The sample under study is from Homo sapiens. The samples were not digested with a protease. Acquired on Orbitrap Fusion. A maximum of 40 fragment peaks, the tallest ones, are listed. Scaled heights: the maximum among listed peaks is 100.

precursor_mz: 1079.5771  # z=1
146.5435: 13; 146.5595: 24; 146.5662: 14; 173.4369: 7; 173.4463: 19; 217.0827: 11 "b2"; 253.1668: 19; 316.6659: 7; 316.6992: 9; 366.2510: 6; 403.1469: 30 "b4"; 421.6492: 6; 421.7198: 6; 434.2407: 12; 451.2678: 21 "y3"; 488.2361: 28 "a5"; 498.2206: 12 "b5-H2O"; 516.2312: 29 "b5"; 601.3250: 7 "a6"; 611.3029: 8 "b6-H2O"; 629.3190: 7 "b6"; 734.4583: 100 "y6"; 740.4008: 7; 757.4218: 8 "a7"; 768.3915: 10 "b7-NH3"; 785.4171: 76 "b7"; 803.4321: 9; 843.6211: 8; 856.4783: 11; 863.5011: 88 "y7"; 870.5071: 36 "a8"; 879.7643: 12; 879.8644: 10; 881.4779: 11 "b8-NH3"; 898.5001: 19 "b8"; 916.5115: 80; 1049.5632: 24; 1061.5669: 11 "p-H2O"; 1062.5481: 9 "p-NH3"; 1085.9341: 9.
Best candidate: SEEGLLRLY [99%]
Modifications: none
Mass error: +3.7 ppm
Intensity explained: 63%
Backbone bonds with an ion: 7 of 8
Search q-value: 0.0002
Source protein: General transcription factor 3C polypeptide 1 (GTF3C1, Q12789)